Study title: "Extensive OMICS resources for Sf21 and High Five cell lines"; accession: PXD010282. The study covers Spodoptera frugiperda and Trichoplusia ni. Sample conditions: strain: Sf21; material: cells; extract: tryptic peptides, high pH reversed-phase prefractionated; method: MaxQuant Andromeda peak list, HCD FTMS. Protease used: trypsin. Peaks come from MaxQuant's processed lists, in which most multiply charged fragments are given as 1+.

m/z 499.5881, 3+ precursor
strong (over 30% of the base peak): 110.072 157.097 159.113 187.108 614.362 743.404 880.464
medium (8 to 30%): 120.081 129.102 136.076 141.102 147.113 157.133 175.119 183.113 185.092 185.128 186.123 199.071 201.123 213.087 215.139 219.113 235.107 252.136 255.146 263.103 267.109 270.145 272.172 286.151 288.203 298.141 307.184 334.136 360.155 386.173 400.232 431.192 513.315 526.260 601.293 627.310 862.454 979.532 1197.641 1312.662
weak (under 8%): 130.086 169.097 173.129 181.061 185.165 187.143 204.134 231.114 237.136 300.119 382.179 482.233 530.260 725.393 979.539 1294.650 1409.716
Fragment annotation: [(175.119, "y1"), (272.172, "y2"), (400.232, "y3"), (513.315, "y4"), (614.362, "y5"), (743.404, "y6"), (880.464, "y7"), (979.532, "y8"), (1197.641, "y10"), (1312.662, "y11"), (1409.716, "y12"), (185.092, "b2"), (300.119, "b3"), (255.146, "y2-NH3"), (725.393, "y6-H2O"), (862.454, "y7-H2O"), (1294.650, "y11-H2O"), (157.097, "a2"), (187.143, "int TI-CO"), (213.087, "int PD"), (215.139, "int TI"), (219.113, "int FA"), (235.107, "int DF-CO"), (237.136, "int VH"), (263.103, "int DF"), (267.109, "int HE"), (360.155, "int PDF"), (431.192, "int PDFA"), (530.260, "int PDFAV"), (110.072, "H immonium"), (120.081, "F immonium")]
Candidate sequences:
1. SPDFAVHETIQPR [0.99]
Mass error: +0.4 ppm | Backbone bonds with an ion: 11 of 12 | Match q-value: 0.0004 | From protein: Uncharacterized protein LOC118277469 isoform X1 (LOC118277469, A0A9R0EX24) | Taxon: Spodoptera frugiperda | Residues the ladder does not order: F4-A5